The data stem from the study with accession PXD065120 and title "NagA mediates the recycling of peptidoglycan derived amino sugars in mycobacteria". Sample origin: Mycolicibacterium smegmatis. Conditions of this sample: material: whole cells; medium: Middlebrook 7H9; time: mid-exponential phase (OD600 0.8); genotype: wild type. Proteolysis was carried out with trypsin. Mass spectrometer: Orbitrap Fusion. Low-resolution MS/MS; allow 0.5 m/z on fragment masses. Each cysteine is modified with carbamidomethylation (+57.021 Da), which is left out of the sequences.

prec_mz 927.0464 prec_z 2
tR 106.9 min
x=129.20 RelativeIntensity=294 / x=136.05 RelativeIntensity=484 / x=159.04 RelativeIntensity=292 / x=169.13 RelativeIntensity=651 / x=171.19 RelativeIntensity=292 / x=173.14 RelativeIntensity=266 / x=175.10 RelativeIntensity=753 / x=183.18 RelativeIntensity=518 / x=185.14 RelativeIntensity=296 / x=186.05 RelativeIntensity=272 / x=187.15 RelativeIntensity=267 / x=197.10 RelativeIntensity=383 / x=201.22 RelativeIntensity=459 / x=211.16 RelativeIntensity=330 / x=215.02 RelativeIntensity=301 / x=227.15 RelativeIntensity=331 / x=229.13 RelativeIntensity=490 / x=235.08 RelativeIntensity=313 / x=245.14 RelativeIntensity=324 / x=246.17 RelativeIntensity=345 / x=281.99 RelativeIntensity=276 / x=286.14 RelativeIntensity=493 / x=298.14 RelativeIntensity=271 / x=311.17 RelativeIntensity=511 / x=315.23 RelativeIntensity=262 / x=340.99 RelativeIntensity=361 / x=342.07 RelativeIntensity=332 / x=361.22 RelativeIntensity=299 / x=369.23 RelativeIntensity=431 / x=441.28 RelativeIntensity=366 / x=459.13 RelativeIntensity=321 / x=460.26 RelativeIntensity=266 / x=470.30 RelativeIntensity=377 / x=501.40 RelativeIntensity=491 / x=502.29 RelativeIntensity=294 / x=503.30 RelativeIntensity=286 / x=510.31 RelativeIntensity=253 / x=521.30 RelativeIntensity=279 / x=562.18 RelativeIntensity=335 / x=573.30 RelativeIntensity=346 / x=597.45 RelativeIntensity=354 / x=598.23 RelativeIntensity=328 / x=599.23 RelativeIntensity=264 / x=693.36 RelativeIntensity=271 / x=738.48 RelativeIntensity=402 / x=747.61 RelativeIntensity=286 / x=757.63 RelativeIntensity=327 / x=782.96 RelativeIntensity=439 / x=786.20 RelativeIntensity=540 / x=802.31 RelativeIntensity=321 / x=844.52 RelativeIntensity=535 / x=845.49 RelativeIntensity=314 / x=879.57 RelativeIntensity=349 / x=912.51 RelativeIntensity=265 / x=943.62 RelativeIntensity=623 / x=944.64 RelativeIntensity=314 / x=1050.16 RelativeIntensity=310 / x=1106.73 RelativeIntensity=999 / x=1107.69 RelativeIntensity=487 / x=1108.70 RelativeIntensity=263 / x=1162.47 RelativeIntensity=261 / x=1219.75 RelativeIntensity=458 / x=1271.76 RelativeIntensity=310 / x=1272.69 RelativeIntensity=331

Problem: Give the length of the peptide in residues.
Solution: 18 residues long.

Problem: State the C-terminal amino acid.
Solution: Arginine, written R.

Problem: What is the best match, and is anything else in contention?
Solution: VTPVNATNLVSALLLTAR
Match probability: 0.99

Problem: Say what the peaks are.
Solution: a2 = 173.14; y1 = 175.10; b2-H2O = 183.18; b2 = 201.22; y2 = 246.17; b3 = 298.14; a4 = 369.23; y4 = 460.26; y5 = 573.30; y7 = 757.63; y8 = 844.52; y8 isotope = 845.49; y9 = 943.62; y9 isotope = 944.64; y12 = 1271.76

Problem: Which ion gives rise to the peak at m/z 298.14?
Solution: The ion at m/z 298.14 is b3, corresponding to the first 3 residues (VTP), charge 1+.

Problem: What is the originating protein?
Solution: Acyltransferase plsB1 (MSMEI_4586, I7FQL6), residues 476 to 493.

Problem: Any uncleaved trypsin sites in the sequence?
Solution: Zero missed sites.